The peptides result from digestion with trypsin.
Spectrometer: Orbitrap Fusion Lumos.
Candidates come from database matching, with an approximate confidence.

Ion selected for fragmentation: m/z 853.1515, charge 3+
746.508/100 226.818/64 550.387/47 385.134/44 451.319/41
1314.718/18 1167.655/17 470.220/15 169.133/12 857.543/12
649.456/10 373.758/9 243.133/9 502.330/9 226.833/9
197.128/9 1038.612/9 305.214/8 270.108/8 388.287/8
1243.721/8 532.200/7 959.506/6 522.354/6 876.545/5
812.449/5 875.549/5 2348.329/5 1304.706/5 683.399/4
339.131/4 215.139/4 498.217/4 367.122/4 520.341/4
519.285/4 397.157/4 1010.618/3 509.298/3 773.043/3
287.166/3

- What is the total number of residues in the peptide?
  Residues: 17.

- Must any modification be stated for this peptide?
  Yes, it has a TMTpro tag on K5 and a TMTpro tag on K17.

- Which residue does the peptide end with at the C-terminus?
  Lysine, i.e. K.

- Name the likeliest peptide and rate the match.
  1. ELLSK[+304.2071]YEFPGDDIPVVK[+304.2071]: 99%

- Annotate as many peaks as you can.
  169.13 = PV-CO internal, 197.13 = PV internal, 215.14 = a2+, 243.13 = b2+, 270.11 = PGD internal, 305.21 = whole tag, 373.76 = y4++, 385.13 = PGDD internal, 451.32 = y1+, 498.22 = PGDDI internal, 502.33 = SK[+304.2071]-H2O internal, 520.34 = SK[+304.2071] internal, 550.39 = y2+, 649.46 = y3+, 683.40 = SK[+304.2071]Y internal, 746.51 = y4+, 812.45 = SK[+304.2071]YE internal, 857.54 = b5-H2O+, 875.55 = b5+, 1010.62 = a6+, 1038.61 = b6+, 1167.66 = b7+, 1243.72 = y9+, 1314.72 = b8+

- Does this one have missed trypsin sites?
  1, after K5.

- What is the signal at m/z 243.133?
  Identity of m/z 243.133: b2+ - the first 2 residues (EL), charge 1+.

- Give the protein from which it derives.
  Elongation factor Tu (tuf, Q6MJ00), residues 156 to 172.

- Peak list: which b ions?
  b2, b5, b6, b7 and b8.